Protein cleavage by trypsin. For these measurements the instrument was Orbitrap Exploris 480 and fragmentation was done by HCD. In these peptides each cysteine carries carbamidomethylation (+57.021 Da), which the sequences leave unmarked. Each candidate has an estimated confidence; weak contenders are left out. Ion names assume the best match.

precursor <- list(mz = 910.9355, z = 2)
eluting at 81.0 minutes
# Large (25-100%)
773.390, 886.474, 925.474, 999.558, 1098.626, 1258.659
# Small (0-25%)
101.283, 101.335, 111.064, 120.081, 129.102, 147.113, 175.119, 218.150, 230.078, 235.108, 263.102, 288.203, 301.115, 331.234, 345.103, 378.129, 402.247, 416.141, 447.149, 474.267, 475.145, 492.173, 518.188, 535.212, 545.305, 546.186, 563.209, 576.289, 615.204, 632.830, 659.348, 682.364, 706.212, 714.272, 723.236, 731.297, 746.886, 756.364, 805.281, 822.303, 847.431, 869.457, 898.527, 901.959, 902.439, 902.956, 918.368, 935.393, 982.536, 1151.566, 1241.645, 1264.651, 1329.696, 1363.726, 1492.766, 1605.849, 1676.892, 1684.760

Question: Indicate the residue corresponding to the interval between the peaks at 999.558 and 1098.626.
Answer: The difference is 99.068, which corresponds to valine (V), residue mass 99.068.

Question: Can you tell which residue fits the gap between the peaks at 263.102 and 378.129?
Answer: Gap of 115.027 observed, consistent with residue mass 115.027 for aspartate (D).

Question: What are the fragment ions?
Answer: 175.119 -> y1; 288.203 -> y2; 474.267 -> y4; 545.305 -> y5; 659.348 -> y6; 773.390 -> y7; 886.474 -> y8; 999.558 -> y9; 1098.626 -> y10; 1258.659 -> y11; 1329.696 -> y12; 263.102 -> b2; 378.129 -> b3; 492.173 -> b4; 563.209 -> b5; 723.236 -> b6; 822.303 -> b7; 935.393 -> b8; 756.364 -> y7-NH3; 982.536 -> y9-NH3; 475.145 -> b4-NH3; 546.186 -> b5-NH3; 706.212 -> b6-NH3; 805.281 -> b7-NH3; 918.368 -> b8-NH3; 235.108 -> a2; 535.212 -> a5; 230.078 -> int DN; 301.115 -> int DNA; 345.103 -> int DDN; 416.141 -> int DDNA; 120.081 -> F immonium

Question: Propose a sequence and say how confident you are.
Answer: FDDNACVLLNNAGEIR
Match probability: 99%

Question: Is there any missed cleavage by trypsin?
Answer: No, none.

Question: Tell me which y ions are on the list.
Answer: y1, y2, y4, y5, y6, y7, y8, y9, y10, y11 and y12.

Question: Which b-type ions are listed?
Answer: b2, b3, b4, b5, b6, b7 and b8.

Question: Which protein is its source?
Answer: Large ribosomal subunit protein uL14 (rplN, Q8A486, Bacteroides thetaiotaomicron), residues 79 to 94; number of other genes with the same peptide: 2.